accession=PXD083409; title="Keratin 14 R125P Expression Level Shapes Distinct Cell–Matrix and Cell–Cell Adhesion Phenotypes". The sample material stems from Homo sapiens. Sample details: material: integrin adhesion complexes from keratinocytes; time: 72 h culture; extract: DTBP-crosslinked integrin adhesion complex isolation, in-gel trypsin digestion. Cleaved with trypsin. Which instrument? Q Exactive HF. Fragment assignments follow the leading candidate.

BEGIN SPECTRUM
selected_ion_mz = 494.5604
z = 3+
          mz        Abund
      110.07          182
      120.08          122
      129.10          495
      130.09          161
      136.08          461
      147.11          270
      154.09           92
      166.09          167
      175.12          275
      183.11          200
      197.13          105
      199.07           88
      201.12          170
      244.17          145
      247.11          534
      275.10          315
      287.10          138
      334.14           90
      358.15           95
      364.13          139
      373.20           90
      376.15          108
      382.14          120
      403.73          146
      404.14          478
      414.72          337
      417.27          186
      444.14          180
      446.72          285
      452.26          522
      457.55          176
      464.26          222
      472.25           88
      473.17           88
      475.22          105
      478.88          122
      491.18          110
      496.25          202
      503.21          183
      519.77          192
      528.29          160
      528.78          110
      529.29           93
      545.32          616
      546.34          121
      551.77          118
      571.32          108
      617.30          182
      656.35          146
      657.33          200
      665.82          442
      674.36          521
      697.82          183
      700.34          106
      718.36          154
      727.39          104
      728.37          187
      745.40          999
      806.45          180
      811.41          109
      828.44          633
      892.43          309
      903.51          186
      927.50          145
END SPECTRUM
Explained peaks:
147.11  y1+ +K
545.32  y4+ +QNR
674.36  y5+ +E
745.40  y6+ +A
373.20  y6++
892.43  y7+ +M(+15.99)
446.72  y7++
496.25  y8++ +V
697.82  y11++ +Q(-17.03)YE
199.07  b2+ +SQ(-17.03)
491.18  b4+ +YE
129.10  y1-H2O+
130.09  y1-NH3+
528.29  y4-NH3+
656.35  y5-H2O+
727.39  y6-H2O+
728.37  y6-NH3+
828.44  y7-CH4SO+
414.72  y7-CH4SO++
927.50  y8-CH4SO+
464.26  y8-CH4SO++
551.77  y9-H2O++
665.82  y11-CH4SO++
473.17  b4-H2O+
334.14  a3+
358.15  int EVM(+15.99)-H2O
376.15  int EVM(+15.99)
404.14  int Q(-17.03)YE
503.21  int Q(-17.03)YEV
136.08  immonium Y
Assignment: SQ(-17.03)YEVM(+15.99)AEQNRK (prob. 70%)
Neutral mass: 1480.659 Da